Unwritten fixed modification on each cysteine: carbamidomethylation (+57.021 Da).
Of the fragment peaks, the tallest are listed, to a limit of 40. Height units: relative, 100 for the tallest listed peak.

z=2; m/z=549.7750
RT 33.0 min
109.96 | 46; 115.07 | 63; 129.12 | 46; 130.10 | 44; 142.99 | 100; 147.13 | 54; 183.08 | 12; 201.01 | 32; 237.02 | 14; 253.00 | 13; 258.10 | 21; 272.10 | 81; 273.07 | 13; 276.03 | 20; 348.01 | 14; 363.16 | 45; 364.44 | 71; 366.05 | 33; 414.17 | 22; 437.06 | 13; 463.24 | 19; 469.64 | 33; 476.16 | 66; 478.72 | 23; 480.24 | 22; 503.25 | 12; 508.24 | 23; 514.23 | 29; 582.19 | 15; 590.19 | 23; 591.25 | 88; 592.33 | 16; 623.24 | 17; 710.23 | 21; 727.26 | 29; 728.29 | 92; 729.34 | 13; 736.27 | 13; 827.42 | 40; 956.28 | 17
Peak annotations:
147.13,y1 +K
276.03,y2 +E
363.16,y3 +S
476.16,y4 +L
591.25,y5 +N[Deamidated]
728.29,y6 +H
827.42,y7 +V
414.17,y7²⁺
478.72,y8²⁺ +E
514.23,y9²⁺ +A
142.99,b2 +AA
272.10,b3 +E
508.24,b5 +VH
623.24,b6 +N[Deamidated]
736.27,b7 +L
129.12,y1-H2O
258.10,y2-H2O
710.23,y6-H2O
115.07,a2
480.24,a5
109.96,immonium H
592.33,y5 isotope
729.34,y6 isotope
Ranked matches:
1. AAEVHN[Deamidated]LSEK (prob. 99%)
PTMs: deamidation on N6; Chemical formula: C46H75N13O18; Calculated monoisotopic mass: 1097.5353 Da; Error: +0.1 ppm; Explained intensity: 70%; Bond coverage: 9 of 9; Residues the ladder does not order: none

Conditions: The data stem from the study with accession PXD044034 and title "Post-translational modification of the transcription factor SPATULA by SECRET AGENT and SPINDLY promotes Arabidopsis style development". Organism(s): Arabidopsis thaliana. Sample details: material: inflorescence. The peptides result from digestion with trypsin. Fragment spectra were generated by HCD and measured on Orbitrap Fusion. Fragment m/z values are accurate only to about 0.5.